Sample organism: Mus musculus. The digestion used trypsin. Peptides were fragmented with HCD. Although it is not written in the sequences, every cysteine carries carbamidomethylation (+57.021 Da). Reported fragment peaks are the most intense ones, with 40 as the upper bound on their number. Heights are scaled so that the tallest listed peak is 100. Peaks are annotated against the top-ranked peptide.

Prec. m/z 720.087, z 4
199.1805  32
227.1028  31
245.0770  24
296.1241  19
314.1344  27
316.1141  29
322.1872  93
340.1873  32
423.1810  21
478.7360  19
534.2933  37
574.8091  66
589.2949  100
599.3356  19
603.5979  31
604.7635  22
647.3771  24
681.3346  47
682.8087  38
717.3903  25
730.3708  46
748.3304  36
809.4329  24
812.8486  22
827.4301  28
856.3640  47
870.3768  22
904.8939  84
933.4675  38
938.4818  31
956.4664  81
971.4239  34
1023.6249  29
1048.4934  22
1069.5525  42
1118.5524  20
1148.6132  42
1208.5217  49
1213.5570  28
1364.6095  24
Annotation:
| m/z | ion |
|---|---|
| 589.2949 | y5 |
| 717.3903 | y6 +K |
| 933.4675 | y8 +SE |
| 1048.4934 | y9 +D |
| 1208.5217 | y10 +C |
| 604.7635 | y10^2+ |
| 1364.6095 | y12 +GV |
| 682.8087 | y12^2+ |
| 748.3304 | y13^2+ +M |
| 812.8486 | y14^2+ +E |
| 856.3640 | y15^2+ +S |
| 904.8939 | y16^2+ +P |
| 603.5979 | y16^3+ |
| 423.1810 | b4 |
| 730.3708 | b7 +PPL |
| 827.4301 | b8 +P |
| 956.4664 | b9 +E |
| 478.7360 | b9^2+ |
| 1069.5525 | b10 +I |
| 227.1028 | internal PE |
| 296.1241 | internal PSE-18 |
| 314.1344 | internal PSE |
| 340.1873 | internal LPE |
| 534.2933 | internal PPLPE |
| 647.3771 | internal PPLPEI |
Leading candidate: MPGHPPLPEIPSEMGVCDSEKPESTR (prob. 0.99)
Calculated monoisotopic mass: 2876.3143 Da
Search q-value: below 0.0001
Source protein: Golgi-specific brefeldin A-resistance guanine nucleotide exchange factor 1 (Gbf1, Q6DFZ1)
Organism: Mus musculus